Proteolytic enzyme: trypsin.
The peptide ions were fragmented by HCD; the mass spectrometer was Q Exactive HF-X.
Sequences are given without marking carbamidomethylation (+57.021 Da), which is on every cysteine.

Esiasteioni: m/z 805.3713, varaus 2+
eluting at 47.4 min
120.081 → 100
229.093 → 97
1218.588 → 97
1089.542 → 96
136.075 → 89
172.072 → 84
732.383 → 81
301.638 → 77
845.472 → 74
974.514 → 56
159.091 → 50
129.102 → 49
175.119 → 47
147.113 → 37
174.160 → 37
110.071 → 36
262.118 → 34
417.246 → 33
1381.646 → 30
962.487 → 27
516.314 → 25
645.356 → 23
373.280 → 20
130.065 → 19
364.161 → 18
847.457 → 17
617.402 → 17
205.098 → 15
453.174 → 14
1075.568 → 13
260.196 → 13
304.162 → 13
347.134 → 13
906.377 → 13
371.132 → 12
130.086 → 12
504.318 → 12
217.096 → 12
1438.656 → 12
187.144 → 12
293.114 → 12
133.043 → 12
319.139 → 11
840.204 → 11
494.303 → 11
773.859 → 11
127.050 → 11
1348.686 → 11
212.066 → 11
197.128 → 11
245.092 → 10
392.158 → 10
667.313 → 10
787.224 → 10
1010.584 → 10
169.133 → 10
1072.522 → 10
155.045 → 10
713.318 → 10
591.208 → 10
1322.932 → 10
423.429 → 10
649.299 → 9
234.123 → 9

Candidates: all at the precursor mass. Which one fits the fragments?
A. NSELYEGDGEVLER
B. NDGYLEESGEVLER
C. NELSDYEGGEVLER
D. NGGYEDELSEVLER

(D)
Matched b and y ions by option: 5 for A, 5 for B, 5 for C and 15 for D.

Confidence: almost certain
Fragment annotation: 175.12 -> y1 | 304.16 -> y2 | 417.25 -> y3 | 516.31 -> y4 | 645.36 -> y5 | 732.38 -> y6 | 845.47 -> y7 | 974.51 -> y8 | 1089.54 -> y9 | 1218.59 -> y10 | 1381.65 -> y11 | 1438.66 -> y12 | 172.07 -> b2 | 229.09 -> b3 | 392.16 -> b4 | 1072.52 -> y9-NH3 | 155.05 -> b2-NH3 | 212.07 -> b3-NH3 | 364.16 -> a4 | 293.11 -> internal YE | 136.08 -> imm(Y)